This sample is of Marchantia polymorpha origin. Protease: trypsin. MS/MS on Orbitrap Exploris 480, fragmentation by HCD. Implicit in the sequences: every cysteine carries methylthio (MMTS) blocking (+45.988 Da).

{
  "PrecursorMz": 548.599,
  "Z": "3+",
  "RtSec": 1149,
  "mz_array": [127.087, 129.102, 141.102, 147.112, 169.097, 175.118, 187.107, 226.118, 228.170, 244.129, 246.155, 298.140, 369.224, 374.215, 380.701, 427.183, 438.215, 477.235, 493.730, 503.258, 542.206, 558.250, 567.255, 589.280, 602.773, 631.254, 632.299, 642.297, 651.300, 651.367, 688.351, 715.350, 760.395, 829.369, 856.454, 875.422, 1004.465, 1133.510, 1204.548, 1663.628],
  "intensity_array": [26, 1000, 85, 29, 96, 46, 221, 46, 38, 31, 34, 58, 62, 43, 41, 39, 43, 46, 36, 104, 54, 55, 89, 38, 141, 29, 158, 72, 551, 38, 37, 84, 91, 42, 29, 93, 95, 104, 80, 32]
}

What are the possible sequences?
DVKPAEEDKEEQAR
Est. probability: 0.99

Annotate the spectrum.
internal PA-CO 141.102, internal PA 169.097, y1 175.118, a2 187.107, internal VK 228.170, internal DK 244.129, y2 246.155, internal PAE 298.140, y3 374.215, y6++ 380.701, internal PAEE 427.183, y7++ 438.215, y12+++ 477.235, y8-H2O++ 493.730, y4 503.258, internal PAEED 542.206, y9-H2O++ 558.250, y9++ 567.255, y10++ 602.773, y5 632.299, y11-H2O++ 642.297, y11++ 651.300, y12++ 715.350, y6 760.395, y7 875.422, y8 1004.465, y9 1133.510, y10 1204.548